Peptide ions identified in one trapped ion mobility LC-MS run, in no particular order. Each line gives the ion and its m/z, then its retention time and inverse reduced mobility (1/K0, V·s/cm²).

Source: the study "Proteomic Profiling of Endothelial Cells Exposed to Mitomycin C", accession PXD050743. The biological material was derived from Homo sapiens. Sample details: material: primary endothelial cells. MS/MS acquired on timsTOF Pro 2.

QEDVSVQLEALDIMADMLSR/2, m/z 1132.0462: 63.9 min, 1/K0 1.275
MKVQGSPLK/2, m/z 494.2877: 11.2 min, 1/K0 0.824
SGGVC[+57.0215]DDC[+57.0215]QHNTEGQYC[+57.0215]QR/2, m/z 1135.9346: 7.8 min, 1/K0 1.175
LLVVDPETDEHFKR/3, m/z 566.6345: 25.3 min, 1/K0 0.868
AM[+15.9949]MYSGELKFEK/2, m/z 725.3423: 27.4 min, 1/K0 1.025
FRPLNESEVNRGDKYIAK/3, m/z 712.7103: 17.0 min, 1/K0 0.958
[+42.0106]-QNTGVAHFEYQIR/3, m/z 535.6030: 18.2 min, 1/K0 0.825
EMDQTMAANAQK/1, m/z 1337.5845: 9.8 min, 1/K0 1.548
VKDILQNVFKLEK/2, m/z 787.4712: 41.3 min, 1/K0 1.117
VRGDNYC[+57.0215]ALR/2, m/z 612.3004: 10.1 min, 1/K0 0.936
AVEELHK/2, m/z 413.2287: 6.8 min, 1/K0 0.772
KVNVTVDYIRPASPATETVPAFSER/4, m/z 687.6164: 37.3 min, 1/K0 1.010
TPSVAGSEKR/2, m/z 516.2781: 6.2 min, 1/K0 0.868
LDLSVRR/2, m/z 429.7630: 14.7 min, 1/K0 0.808
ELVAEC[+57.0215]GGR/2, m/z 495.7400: 10.0 min, 1/K0 0.828
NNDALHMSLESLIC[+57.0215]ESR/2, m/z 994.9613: 50.0 min, 1/K0 1.163
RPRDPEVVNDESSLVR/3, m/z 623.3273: 16.2 min, 1/K0 0.849
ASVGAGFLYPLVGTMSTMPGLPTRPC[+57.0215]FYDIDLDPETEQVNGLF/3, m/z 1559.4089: 63.9 min, 1/K0 1.317
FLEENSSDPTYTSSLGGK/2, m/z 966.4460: 26.5 min, 1/K0 1.163
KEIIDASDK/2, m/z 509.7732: 9.6 min, 1/K0 0.873
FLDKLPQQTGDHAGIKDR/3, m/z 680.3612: 18.1 min, 1/K0 0.957
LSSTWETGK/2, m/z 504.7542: 13.6 min, 1/K0 0.821
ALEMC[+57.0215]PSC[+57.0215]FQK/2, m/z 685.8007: 25.6 min, 1/K0 0.958
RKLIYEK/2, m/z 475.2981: 7.5 min, 1/K0 0.851
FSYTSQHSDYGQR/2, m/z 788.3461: 10.9 min, 1/K0 1.053
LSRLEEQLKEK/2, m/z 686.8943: 12.0 min, 1/K0 0.987
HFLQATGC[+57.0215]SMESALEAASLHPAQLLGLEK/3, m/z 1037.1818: 58.8 min, 1/K0 1.209
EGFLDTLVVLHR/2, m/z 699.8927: 52.9 min, 1/K0 1.014
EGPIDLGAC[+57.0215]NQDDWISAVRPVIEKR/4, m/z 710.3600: 50.3 min, 1/K0 0.906
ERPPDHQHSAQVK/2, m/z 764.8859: 5.4 min, 1/K0 0.983
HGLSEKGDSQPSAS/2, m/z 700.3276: 6.6 min, 1/K0 0.964
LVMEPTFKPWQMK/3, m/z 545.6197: 43.0 min, 1/K0 0.852
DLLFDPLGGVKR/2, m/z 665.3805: 49.3 min, 1/K0 0.992
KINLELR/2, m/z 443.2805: 19.0 min, 1/K0 0.829
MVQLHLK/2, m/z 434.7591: 18.8 min, 1/K0 0.812
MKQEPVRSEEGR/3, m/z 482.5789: 6.0 min, 1/K0 0.774
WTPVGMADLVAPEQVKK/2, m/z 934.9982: 45.6 min, 1/K0 1.199
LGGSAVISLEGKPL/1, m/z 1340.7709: 41.7 min, 1/K0 1.515
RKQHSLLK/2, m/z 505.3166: 4.1 min, 1/K0 0.853
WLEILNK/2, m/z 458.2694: 38.7 min, 1/K0 0.798
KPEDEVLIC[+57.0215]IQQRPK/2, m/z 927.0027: 24.2 min, 1/K0 1.193
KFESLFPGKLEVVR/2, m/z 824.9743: 39.6 min, 1/K0 1.114
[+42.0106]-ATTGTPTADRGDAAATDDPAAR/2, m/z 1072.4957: 13.8 min, 1/K0 1.190
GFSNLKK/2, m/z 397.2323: 7.7 min, 1/K0 0.758
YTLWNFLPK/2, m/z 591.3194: 57.7 min, 1/K0 0.919
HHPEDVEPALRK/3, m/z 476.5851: 8.6 min, 1/K0 0.791
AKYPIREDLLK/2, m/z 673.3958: 20.6 min, 1/K0 0.992
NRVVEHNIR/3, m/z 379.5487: 6.3 min, 1/K0 0.717
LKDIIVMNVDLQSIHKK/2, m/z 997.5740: 36.1 min, 1/K0 1.315
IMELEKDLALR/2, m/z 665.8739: 35.5 min, 1/K0 1.014
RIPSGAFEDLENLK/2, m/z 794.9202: 37.0 min, 1/K0 1.090
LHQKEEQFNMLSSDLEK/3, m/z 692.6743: 26.5 min, 1/K0 0.878
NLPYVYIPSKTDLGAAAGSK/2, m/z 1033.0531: 40.9 min, 1/K0 1.229
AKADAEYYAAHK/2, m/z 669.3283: 7.3 min, 1/K0 1.010
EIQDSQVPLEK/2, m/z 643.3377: 17.9 min, 1/K0 0.946
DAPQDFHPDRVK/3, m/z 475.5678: 11.5 min, 1/K0 0.734
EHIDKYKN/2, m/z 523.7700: 5.4 min, 1/K0 0.849
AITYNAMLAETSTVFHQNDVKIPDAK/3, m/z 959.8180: 51.1 min, 1/K0 1.116
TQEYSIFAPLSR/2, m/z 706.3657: 45.2 min, 1/K0 0.989
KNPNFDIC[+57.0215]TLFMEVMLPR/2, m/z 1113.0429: 62.6 min, 1/K0 1.258
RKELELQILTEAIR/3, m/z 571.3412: 43.9 min, 1/K0 0.823
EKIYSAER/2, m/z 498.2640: 7.3 min, 1/K0 0.856
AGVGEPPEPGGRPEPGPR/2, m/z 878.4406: 13.1 min, 1/K0 1.087
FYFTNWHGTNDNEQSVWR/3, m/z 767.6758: 41.1 min, 1/K0 0.910